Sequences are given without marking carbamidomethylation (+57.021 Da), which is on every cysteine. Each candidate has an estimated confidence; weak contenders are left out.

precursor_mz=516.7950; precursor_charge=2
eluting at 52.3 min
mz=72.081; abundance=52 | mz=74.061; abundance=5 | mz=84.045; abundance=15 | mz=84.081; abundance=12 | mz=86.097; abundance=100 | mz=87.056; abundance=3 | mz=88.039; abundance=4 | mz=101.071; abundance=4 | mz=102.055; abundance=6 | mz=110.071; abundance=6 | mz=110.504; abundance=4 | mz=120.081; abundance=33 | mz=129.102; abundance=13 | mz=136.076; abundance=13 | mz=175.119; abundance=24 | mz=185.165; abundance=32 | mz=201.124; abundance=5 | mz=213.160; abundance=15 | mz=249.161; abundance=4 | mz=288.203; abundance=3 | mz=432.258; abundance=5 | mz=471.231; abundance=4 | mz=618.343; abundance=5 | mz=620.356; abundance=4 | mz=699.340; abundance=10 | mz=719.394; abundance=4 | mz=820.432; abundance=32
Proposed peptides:
- IVTTWGLSR - high
Precursor mass error: -0.9 ppm | Backbone bonds with an ion: 5 of 8 | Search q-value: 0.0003
Annotated peaks: 72.08 (Imm-V) | 74.06 (Imm-T) | 86.10 (Imm-L/I) | 175.12 (y1+) | 185.17 (a2+) | 201.12 (int(VT)) | 213.16 (b2+) | 432.26 (y4+) | 618.34 (y5+) | 719.39 (y6+) | 820.43 (y7+)

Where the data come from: Organism(s): Microbacterium sp. Sample details: strain: HG3. Protease for the digest: trypsin. Mass spectrometer used: Q Exactive HF.